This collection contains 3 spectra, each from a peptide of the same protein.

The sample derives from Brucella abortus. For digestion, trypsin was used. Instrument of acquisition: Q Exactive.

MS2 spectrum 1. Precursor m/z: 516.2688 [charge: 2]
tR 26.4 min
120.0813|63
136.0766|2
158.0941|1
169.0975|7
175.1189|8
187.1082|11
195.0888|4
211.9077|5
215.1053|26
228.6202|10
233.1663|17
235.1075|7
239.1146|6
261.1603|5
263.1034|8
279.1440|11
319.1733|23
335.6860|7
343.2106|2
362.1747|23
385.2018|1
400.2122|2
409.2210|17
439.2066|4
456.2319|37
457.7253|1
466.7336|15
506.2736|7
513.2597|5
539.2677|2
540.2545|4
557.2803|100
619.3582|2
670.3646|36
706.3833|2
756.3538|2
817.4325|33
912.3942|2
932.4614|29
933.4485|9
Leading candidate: VDFITHGSR
Probability correct: 99%
Explained peaks:
- 120.0813: F immonium
- 158.0941: y(1)-NH3
- 175.1189: y(1)
- 187.1082: a(2)
- 195.0888: internal-HG
- 215.1053: b(2)
- 228.6202: y(4)^2
- 233.1663: internal-FI-CO
- 235.1075: internal-DF-CO
- 239.1146: internal-TH
- 261.1603: internal-FI
- 263.1034: internal-DF
- 279.1440: y(5)^2
- 319.1733: y(3)
- 335.6860: y(6)^2
- 362.1747: b(3)
- 400.2122: y(7)-H2O^2
- 409.2210: y(7)^2
- 439.2066: y(4)-NH3
- 456.2319: y(4)
- 457.7253: y(8)-H2O^2
- 466.7336: y(8)^2
- 539.2677: y(5)-H2O
- 540.2545: y(5)-NH3
- 557.2803: y(5)
- 670.3646: y(6)
- 817.4325: y(7)
- 932.4614: y(8)
Further peaks fit a co-eluting peptide: RPMQQDSSIYAPR, charge 3, m/z 516.93; its peaks: y(3) 343.2106, b(3) 385.2018, y(4) 506.2736, b(4) 513.2597, y(5) 619.3582

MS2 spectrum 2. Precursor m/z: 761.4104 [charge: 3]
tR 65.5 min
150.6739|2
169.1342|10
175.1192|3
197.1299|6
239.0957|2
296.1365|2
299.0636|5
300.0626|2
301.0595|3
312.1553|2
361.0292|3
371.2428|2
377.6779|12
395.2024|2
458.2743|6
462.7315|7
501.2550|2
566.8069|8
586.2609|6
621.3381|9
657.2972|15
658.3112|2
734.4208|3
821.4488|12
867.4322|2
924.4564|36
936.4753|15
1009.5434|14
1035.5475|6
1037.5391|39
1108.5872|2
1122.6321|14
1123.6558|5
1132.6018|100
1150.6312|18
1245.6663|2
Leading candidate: NRAEDAPIGLIPVDSLYSPVR
Probability correct: 99%
Explained peaks:
- 169.1342: internal-PV-CO
- 175.1192: y(1)
- 197.1299: internal-PV
- 312.1553: internal-PVD
- 371.2428: y(3)
- 377.6779: b(7)^2
- 458.2743: y(4)
- 462.7315: b(9)^2
- 566.8069: y(10)^2
- 586.2609: b(5)
- 621.3381: y(5)
- 657.2972: b(6)
- 734.4208: y(6)
- 821.4488: y(7)
- 867.4322: b(8)
- 924.4564: b(9)
- 936.4753: y(8)
- 1009.5434: a(10)
- 1035.5475: y(9)
- 1037.5391: b(10)
- 1122.6321: a(11)
- 1132.6018: y(10)
- 1150.6312: b(11)

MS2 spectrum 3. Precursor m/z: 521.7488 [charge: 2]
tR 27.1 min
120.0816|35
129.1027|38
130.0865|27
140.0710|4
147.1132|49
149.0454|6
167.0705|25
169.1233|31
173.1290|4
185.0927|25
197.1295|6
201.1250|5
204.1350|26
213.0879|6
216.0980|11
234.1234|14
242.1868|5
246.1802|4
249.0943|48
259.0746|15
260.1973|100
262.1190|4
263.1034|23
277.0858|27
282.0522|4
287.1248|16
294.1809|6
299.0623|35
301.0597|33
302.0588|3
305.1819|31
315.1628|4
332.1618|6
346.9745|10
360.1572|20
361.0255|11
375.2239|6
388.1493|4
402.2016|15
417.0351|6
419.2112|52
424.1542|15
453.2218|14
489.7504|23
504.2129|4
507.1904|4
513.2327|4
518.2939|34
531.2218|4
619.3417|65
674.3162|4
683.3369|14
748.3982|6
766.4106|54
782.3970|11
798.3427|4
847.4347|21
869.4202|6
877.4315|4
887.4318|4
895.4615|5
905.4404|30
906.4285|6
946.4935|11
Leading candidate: M[+15.9949]EFTVNTGK
Probability correct: 99%
Explained peaks:
- 120.0816: F immonium
- 129.1027: y(1)-H2O
- 130.0865: y(1)-NH3
- 147.1132: y(1)
- 173.1290: internal-TV-CO
- 201.1250: internal-TV
- 204.1350: y(2)
- 213.0879: b(2)-CH4SO
- 216.0980: internal-NT
- 259.0746: b(2)-H2O
- 277.0858: b(2)
- 305.1819: y(3)
- 360.1572: b(3)-CH4SO
- 402.2016: y(4)-NH3
- 424.1542: b(3)
- 489.7504: precursor-CH4SO^2
- 507.1904: b(4)-H2O
- 513.2327: precursor-NH3^2
- 518.2939: y(5)
- 619.3417: y(6)
- 674.3162: b(6)-CH4SO
- 748.3982: y(7)-H2O
- 766.4106: y(7)
- 895.4615: y(8)

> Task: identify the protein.
DNA-directed RNA polymerase subunit alpha (rpoA, Q57CT2).

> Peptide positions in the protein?
VDFITHGSR (15-23), MEFTVNTGK (143-151), NRAEDAPIGLIPVDSLYSPVR (159-179).

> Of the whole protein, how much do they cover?
Of the 337 residues in the protein, the peptides cover 39, or 12%.